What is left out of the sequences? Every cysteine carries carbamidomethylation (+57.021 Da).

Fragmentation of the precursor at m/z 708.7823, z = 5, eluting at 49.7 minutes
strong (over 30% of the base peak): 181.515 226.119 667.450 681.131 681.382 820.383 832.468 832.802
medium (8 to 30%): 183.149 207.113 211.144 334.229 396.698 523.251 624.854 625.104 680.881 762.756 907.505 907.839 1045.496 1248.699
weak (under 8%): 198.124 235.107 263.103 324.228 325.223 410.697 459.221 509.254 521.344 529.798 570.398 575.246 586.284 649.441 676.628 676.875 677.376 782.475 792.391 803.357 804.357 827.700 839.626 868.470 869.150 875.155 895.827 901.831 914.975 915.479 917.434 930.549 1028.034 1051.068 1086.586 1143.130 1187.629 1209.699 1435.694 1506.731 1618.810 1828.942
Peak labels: [(570.40, "y(5)"), (667.45, "y(6)"), (334.23, "y(6)++"), (782.48, "y(7)"), (529.80, "y(9)++"), (1187.63, "y(10)"), (677.38, "y(17)+++"), (1051.07, "y(18)++"), (1086.59, "y(19)++"), (1143.13, "y(20)++"), (832.47, "y(22)+++"), (875.16, "y(23)+++"), (907.51, "y(24)+++"), (235.11, "b(2)"), (820.38, "b(7)"), (410.70, "b(7)++"), (917.43, "b(8)"), (459.22, "b(8)++"), (1045.50, "b(9)"), (523.25, "b(9)++"), (575.25, "b(5)-H2O"), (803.36, "b(7)-NH3"), (207.11, "a(2)"), (792.39, "a(7)"), (324.23, "internal-PII"), (521.34, "internal-PPVVK"), (832.80, "y(22)+++ isotope"), (907.84, "y(24)+++ isotope")]
Plausible peptides:
  AYDKDNIPQPIIAAVRPYLDVEEFDPPVVKK	probable, 90%
Mods: none
Elemental formula: C164H255N39O48
Theoretical neutral mass: 3538.8712 Da
Precursor mass error: +1.1 ppm
Backbone bonds with an ion: 13 of 30
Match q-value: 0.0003
Organism: Chlamydomonas reinhardtii
Neutral mass: 3538.875 Da
Residues whose order the peaks leave open: A1-Y2, D3-I7, P10-I11, V15-V21, E23-F24, P27-K31

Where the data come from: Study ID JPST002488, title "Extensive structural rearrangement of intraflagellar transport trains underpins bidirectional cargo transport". Sample from Chlamydomonas reinhardtii. The proteins underwent trypsin digestion. The spectra were recorded on Orbitrap Eclipse.